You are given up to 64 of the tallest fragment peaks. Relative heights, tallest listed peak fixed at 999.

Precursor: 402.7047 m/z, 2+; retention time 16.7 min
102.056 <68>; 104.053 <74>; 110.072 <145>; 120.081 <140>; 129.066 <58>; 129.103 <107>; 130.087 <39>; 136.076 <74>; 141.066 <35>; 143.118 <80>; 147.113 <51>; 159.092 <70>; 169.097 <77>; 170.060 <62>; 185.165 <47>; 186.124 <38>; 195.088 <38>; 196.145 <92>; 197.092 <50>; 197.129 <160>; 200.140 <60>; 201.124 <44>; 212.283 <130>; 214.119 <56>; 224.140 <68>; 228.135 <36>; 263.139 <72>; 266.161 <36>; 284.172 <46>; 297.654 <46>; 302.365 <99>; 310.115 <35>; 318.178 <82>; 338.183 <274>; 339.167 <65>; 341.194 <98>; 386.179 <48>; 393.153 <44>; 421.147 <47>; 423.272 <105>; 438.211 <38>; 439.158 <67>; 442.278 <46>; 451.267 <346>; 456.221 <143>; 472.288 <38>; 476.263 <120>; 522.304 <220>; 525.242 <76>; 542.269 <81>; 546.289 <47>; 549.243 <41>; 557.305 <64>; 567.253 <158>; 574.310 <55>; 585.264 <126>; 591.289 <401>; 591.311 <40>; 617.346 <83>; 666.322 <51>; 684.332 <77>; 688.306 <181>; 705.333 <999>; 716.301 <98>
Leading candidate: VNDRGPF
Reliability: highly likely, 95%
Elemental formula: C35H53N11O11; Calculated monoisotopic mass: 803.3926 Da; Precursor error: +2.8 ppm; Cleavages seen: 4 of 6; Precursor neutral mass: 803.395 Da; Residues whose order the peaks leave open: R4-G5, P6-F7
Interpreted peaks: 120.081 F immonium | 186.124 a2 | 197.092 b2-NH3 | 214.119 b2 | 263.139 y2 | 386.179 internal NDR | 476.263 y4 | 525.242 b5-NH3 | 542.269 b5 | 591.289 y5 | 688.306 y6-NH3 | 705.333 y6

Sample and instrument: The analysed material came from Legionella pneumophila. Protease: trypsin. The measurements used Q Exactive as the mass spectrometer and HCD for fragmentation.